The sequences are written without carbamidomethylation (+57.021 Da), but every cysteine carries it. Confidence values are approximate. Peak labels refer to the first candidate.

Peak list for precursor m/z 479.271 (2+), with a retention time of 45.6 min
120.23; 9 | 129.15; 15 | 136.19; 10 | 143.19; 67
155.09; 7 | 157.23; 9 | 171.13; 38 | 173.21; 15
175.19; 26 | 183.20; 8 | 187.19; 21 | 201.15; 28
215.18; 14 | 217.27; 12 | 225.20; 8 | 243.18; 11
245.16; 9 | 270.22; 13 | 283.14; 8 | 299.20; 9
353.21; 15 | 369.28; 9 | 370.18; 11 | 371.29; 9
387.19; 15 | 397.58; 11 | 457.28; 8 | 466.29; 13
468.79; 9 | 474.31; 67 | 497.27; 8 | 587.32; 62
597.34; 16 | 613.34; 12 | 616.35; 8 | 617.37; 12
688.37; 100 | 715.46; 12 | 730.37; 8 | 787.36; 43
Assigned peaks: 175.19 is y1 +R; 387.19 is y3 +PD; 474.31 is y4 +S; 587.32 is y5 +I; 688.37 is y6 +T; 787.36 is y7 +V; 171.13 is b2 +GI; 270.22 is b3 +V; 370.18 is y3-NH3; 457.28 is y4-NH3; 353.21 is b4-H2O; 466.29 is b5-H2O; 143.19 is a2
Top candidate: GIVTISPDR [99%]
Modified residues: none
Chemical formula: C41H72N12O14
Theoretical neutral mass: 956.5291 Da
Bonds covered: 6 of 8
Source protein: Uncharacterized protein (SPN3US_0039, G5DED2)
Taxon: Salmonella phage
Precursor neutral mass: 956.527 Da

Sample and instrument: Derived from Salmonella phage SPN3US. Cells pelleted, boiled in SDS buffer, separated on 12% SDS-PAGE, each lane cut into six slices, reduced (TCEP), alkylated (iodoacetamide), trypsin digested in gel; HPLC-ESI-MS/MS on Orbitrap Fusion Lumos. Conditions of this sample: material: cells; medium: M9CA medium with glucose. Cleavage enzyme: trypsin. Mass spectrometer: Orbitrap Fusion Lumos. Fragment m/z values are accurate only to about 0.5.